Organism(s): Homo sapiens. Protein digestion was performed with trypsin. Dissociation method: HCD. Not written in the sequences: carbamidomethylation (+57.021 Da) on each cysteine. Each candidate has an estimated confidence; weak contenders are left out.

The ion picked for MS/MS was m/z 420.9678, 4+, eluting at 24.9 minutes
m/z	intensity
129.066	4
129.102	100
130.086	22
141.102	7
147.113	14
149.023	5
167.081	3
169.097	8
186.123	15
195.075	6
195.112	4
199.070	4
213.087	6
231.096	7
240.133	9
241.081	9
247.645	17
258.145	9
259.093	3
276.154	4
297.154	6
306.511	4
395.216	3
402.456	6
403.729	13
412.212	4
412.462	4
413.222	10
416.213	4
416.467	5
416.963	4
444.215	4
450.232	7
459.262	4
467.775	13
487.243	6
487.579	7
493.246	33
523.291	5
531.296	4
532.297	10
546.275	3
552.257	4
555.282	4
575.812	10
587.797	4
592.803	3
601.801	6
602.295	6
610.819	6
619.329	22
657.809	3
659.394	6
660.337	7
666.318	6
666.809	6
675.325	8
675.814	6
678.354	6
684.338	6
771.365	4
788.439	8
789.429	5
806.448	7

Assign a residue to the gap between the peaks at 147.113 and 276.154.
The residue matching the gap of 129.041 is glutamate (E), residue mass 129.043.

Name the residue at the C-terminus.
Residue: lysine (K).

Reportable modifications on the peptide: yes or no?
No.

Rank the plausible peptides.
GKEESSEKFRQVEK [99%]

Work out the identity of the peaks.
129.102 (y1-H2O+), 130.086 (y1-NH3+), 147.113 (y1+), 169.097 (b2-NH3+), 186.123 (b2+), 258.145 (y2-H2O+), 276.154 (y2+), 297.154 (b3-H2O+), 395.216 (y6-NH3++), 403.729 (y6++), 413.222 (y10+++), 416.467 (precursor-H2O++++), 459.262 (y7-NH3++), 467.775 (y7++), 523.291 (y8-H2O++), 532.297 (y8++), 575.812 (y9++), 610.819 (y10-NH3++), 619.329 (y10++), 788.439 (y6-H2O+), 789.429 (y6-NH3+), 806.448 (y6+)